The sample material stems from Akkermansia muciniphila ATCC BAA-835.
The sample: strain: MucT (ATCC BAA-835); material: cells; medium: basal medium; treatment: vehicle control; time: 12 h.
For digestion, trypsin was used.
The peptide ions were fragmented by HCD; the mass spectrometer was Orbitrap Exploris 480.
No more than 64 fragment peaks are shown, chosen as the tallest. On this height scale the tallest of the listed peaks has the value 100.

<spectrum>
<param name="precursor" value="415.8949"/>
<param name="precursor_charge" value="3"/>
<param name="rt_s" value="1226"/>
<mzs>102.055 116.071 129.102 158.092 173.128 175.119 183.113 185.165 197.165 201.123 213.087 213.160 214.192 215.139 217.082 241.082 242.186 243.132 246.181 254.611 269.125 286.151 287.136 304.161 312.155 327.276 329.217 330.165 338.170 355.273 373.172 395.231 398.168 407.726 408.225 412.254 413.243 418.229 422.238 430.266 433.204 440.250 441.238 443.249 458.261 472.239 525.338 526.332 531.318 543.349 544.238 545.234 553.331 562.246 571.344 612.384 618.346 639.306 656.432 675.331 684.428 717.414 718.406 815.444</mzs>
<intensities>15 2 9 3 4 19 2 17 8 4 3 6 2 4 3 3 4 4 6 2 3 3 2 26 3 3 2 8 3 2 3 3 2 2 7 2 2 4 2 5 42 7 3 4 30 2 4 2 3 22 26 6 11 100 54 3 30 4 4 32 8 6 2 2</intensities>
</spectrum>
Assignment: KLSEILEEER (secure)
PTMs: none; Formula: C53H92N14O20; Theoretical neutral mass: 1244.6612 Da; Mass error: +1.3 ppm; Protein match: RNA polymerase sigma factor SigA (sigA, B2UM02); Observed mass: 1244.663 Da; Order taken from the database: K1-L2
Fragment annotation: imm E 102.055; y1-NH3 158.092; internal-LS-CO 173.128; y1 175.119; internal-LS-H2O 183.113; internal-LS 201.123; a2 214.192; internal-EI-CO 215.139; internal-SE 217.082; b2 242.186; internal-EI 243.132; y2-H2O 286.151; y2-NH3 287.136; y2 304.161; internal-LSE-H2O 312.155; b3 329.217; internal-LSE 330.165; y5++ 338.170; a4 430.266; y3 433.204; b4-H2O 440.250; b4-NH3 441.238; internal-LSEI 443.249; b4 458.261; a5 543.349; y4-H2O 544.238; b5-H2O 553.331; y4 562.246; b5 571.344; a6 656.432; y5 675.331; b6 684.428